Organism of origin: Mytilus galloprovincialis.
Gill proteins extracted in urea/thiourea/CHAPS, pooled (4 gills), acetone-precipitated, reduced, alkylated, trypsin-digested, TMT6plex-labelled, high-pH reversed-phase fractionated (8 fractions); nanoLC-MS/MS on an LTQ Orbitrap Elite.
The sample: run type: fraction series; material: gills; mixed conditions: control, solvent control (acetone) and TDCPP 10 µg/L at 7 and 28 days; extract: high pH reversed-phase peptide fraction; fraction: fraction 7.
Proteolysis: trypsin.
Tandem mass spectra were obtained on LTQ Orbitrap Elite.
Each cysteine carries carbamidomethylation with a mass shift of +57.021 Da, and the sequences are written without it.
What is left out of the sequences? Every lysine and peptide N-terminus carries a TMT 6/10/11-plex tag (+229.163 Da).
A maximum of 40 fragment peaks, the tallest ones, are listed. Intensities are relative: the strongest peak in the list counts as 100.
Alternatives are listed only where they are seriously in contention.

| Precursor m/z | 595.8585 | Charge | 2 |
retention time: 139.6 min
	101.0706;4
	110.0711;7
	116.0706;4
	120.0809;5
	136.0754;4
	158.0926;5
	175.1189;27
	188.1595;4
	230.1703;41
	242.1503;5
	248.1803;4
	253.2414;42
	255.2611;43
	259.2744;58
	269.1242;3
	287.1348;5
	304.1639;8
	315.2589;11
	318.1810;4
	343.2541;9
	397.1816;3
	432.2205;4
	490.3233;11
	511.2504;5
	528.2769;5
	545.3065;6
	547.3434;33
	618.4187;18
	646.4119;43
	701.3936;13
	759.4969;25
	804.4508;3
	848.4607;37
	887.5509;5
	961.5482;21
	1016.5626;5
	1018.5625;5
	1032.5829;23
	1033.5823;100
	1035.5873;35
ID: LFGVLQER, 99%
Modified residues: only the fixed ones | Molecular formula: C52[13C]4H92N13[15N]O14 | Calculated mass: 1189.7022 Da | Mass error: +0.2 ppm | Protein match: Uncharacterized protein (MGAL_10B001404, A0A8B6CWY0) | Protein positions: 51-58
Assignments: 101.0706 = immonium Q, 120.0809 = immonium F, 158.0926 = y1-NH3, 175.1189 = y1, 230.1703 = whole tag, 287.1348 = y2-NH3, 304.1639 = y2, 315.2589 = a1, 343.2541 = b1, 432.2205 = y3, 490.3233 = b2, 528.2769 = y4-NH3, 545.3065 = y4, 547.3434 = b3, 618.4187 = a4, 646.4119 = b4, 701.3936 = y6, 759.4969 = b5, 848.4607 = y7, 887.5509 = b6